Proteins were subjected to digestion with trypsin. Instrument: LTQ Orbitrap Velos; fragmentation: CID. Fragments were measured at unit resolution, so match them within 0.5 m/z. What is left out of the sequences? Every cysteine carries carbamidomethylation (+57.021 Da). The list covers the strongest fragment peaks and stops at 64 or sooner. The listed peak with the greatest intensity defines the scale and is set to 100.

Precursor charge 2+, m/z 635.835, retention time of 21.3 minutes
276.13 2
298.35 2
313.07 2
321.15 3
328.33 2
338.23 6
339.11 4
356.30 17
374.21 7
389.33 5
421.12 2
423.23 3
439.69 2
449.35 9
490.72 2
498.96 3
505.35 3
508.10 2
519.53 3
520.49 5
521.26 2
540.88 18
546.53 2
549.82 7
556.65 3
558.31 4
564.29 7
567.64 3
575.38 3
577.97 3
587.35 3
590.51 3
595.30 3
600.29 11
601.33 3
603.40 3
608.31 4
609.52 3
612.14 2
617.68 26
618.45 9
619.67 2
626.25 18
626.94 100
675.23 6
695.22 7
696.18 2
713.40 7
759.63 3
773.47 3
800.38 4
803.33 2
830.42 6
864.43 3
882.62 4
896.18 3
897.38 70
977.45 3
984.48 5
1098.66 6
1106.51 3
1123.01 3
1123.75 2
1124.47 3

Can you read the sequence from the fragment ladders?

For precursor m/z 635.835 and charge 2+: neutral mass 1269.655 Da.

Reading from the C-terminal end, the y series starts at water plus a proton (19.018):
y2 276.13: +257.11 = possibly A + W, or C(+57.02) + P, or E + K/Q, or R + T (order not shown)
y3 389.33: +113.20 = L/I
y? 713.40: +324.07 = an unassigned stretch
y? 800.38: +86.98 = S
y? 897.38: +97.00 = P
y? 984.48: +87.10 = S
y? 1098.66: +114.18 = tentatively N, or G + G
MH+ - last y ion: 172.00 = possibly A + T, or D + G (order not shown)

Series: b; read from: N-terminus; start: a proton (1.007):
b? 374.21: +373.20 = an unassigned stretch
b? 558.31: +184.10 = possibly A + L/I, or P + S (order not shown)
b? 882.62: +324.31 = an unassigned stretch
b? 1124.47: +241.85 = possibly E + L/I, or K/Q + N (order not shown)
From the last b ion up to MH+ less water: 128.18 = K/Q

Between the cleavages of b 1124.47 and y 276.13, by the precursor mass: 128.93 = E

Sequence with mass gaps: [172.00][114.18]SPS[324.31]LE(K/Q). Any L could be I.

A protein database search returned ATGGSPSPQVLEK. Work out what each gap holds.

The gap of 172.00 is AT, calculated 172.085.
The gap of 114.18 is GG, calculated 114.043.
The gap of 324.31 is PQV, calculated 324.180.
Its calculated mass is 1269.656 Da, and the precursor gives 1269.655.

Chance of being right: 99%
Matched peaks:
precursor-H2O^2+ 626.94
y8 897.38
y11-H2O^2+ 540.88
b5-H2O 356.30
y12^2+ 600.29
y8^2+ 449.35
y6 713.40
b5 374.21
y11 1098.66
y9 984.48
y3 389.33
b7 558.31
b10 882.62
y7 800.38
b10-H2O 864.43
b11-H2O 977.45
b12-H2O 1106.51
b12 1124.47
y2 276.13